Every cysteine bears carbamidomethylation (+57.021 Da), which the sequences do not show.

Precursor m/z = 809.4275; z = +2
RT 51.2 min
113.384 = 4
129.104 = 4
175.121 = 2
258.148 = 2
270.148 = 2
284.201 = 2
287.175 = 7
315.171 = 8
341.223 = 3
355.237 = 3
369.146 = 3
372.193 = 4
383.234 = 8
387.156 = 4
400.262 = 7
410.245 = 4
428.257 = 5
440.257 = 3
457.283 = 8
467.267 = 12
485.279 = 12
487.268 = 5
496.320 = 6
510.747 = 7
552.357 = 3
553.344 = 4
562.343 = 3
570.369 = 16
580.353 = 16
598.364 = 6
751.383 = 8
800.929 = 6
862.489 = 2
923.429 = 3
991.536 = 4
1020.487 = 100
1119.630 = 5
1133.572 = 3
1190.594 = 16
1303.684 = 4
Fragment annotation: [(175.121, "y1 +R"), (487.268, "y4 +PQS"), (751.383, "y6 +YT"), (923.429, "y8 +GD"), (1020.487, "y9 +P"), (510.747, "y9++"), (1133.572, "y10 +I"), (1190.594, "y11 +G"), (1303.684, "y12 +L"), (315.171, "b4"), (428.257, "b5 +L"), (485.279, "b6 +G"), (598.364, "b7 +I"), (410.245, "b5-H2O"), (467.267, "b6-H2O"), (580.353, "b7-H2O"), (287.175, "a4"), (400.262, "a5"), (457.283, "a6"), (570.369, "a7"), (258.148, "int SGL"), (284.201, "int GLL"), (341.223, "int GLLG")]
Sequence: GSGLLGIPGDYTPQSR (99%)
Modifications: none; Theoretical neutral mass: 1616.8158 Da; Mass error: +15.2 ppm; Backbone bonds with an ion: 8 of 15; From protein: Choloylglycine hydrolase family protein (RAK27_09090, A0AAW9K201); Protein's organism: Carnobacterium maltaromaticum; Measured neutral mass: 1616.840 Da; Residues the ladder does not order: G1-L4, G9-D10, Y11-T12, P13-S15

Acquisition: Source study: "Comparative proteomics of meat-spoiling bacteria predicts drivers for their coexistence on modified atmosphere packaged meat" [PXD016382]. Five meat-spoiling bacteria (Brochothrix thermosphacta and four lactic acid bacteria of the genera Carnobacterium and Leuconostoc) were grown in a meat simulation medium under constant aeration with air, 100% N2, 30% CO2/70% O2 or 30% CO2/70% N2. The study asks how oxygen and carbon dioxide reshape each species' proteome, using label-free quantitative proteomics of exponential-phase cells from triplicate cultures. Experimental condition: material: bacterial cells; medium: meat simulation medium; time: exponential growth phase. The proteins had been digested by trypsin. Measured on Q Exactive HF-X (HCD).